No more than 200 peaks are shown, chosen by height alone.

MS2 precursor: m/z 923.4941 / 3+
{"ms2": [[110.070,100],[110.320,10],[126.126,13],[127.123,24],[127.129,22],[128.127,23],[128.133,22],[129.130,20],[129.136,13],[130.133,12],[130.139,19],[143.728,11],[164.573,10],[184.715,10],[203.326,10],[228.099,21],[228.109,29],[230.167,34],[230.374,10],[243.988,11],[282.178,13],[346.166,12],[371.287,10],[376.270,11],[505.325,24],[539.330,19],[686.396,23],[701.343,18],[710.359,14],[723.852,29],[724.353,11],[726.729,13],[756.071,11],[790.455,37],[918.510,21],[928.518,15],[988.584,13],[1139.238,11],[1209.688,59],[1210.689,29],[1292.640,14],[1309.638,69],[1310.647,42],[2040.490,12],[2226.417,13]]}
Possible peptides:
#1 FK[TMT6plex]IGDQEFDHLPALLEFYK[TMT6plex], firm
Formula: C127[13C]8H200N26[15N]2O34 | Precursor error: -13.9 ppm | Intensity explained: 73% | Source protein: Crk-like protein (Crkl, P47941) | Organism: Mus musculus | Measured neutral mass: 2767.460 Da | Order not fixed by the main ion series: F1-K2, I3-D5, E7-D9, P12-L14, L15-E16
Peak assignments: 376.270 y(1), 539.330 y(2), 686.396 y(3), 928.518 y(5), 1209.688 y(8), 505.325 b(2), 790.455 b(5), 918.510 b(6), 1309.638 b(9), 723.852 b(10)^2+, 282.178 int. LPA, 110.070 immonium H, 230.167 cleaved tag, 126.126 reporter ion, 127.123 reporter ion, 127.129 reporter ion, 128.127 reporter ion, 128.133 reporter ion, 129.130 reporter ion, 129.136 reporter ion, 130.133 reporter ion, 130.139 reporter ion, 724.353 b(10)^2+ isotope, 1210.689 y(8) isotope, 1310.647 b(9) isotope

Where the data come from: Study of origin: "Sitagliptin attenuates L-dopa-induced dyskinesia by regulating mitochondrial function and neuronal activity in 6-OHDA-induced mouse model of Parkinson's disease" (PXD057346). Sample origin: Mus musculus. Sample conditions: run type: fraction series; material: striatum; mixed conditions: vehicle + L-dopa and sitagliptin + L-dopa; fraction: fraction 11. Proteins were digested with trypsin. Instrument: Orbitrap Exploris 240, HCD.